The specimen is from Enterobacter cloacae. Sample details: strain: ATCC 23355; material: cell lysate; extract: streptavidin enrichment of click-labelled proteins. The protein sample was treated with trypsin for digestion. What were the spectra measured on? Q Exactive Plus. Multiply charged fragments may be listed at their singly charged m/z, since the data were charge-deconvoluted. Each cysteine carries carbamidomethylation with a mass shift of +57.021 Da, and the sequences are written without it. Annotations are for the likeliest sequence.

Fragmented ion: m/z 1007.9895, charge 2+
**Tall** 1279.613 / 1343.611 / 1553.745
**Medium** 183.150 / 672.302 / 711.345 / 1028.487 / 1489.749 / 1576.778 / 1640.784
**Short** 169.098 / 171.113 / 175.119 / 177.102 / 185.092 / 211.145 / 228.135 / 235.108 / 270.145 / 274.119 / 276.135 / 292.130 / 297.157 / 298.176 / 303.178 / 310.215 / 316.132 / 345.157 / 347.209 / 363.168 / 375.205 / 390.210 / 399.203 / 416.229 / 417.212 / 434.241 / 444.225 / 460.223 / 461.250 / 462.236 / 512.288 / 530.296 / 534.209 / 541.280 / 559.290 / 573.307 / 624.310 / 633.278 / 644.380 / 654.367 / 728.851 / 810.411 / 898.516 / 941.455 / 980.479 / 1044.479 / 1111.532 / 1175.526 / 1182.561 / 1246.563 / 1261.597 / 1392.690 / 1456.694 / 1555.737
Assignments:
- y1 +R, 175.119
- y3 +GA, 303.178
- y4 +S, 390.210
- y5 +A, 461.250
- y6 +Y, 624.310
- y7 +S, 711.345
- y8 +V, 810.411
- y9 +M, 941.455
- y10 +S, 1028.487
- y11 +M[Oxidation], 1175.526
- y12 +A, 1246.563
- y13 +P, 1343.611
- y13++, 672.302
- y14 +I, 1456.694
- y14++, 728.851
- y15 +P, 1553.745
- y16 +S, 1640.784
- b2 +VA, 171.113
- b3 +G, 228.135
- b4 +F, 375.205
- b5 +S, 462.236
- b6 +P, 559.290
- y12-CH4SO, 1182.561
- y13-CH4SO, 1279.613
- y14-CH4SO, 1392.690
- y15-CH4SO, 1489.749
- y16-CH4SO, 1576.778
- b5-H2O, 444.225
- b6-H2O, 541.280
- b7-H2O, 654.367
- a4, 347.209
- a5, 434.241
- internal-PA, 169.098
- internal-PI-CO, 183.150
- internal-SP, 185.092
- internal-PI, 211.145
- internal-FS, 235.108
- internal-GFS-H2O, 274.119
- internal-AGF, 276.135
- internal-GFS, 292.130
- internal-SPI, 298.176
- internal-PAM[Oxidation], 316.132
- internal-AGFS, 363.168
- internal-PAM[Oxidation]SM, 534.209
- internal-PAM[Oxidation]SMV, 633.278
Proposed peptide: VAGFSPIPAM[Oxidation]SMVSYASGAR
Confidence in the match: 0.95
Modifications: oxidation on M10; Monoisotopic mass: 2013.9652 Da; Precursor mass error: -0.4 ppm; Intensity explained: 89%; Bonds covered: 17 of 19; Observed mass: 2013.964 Da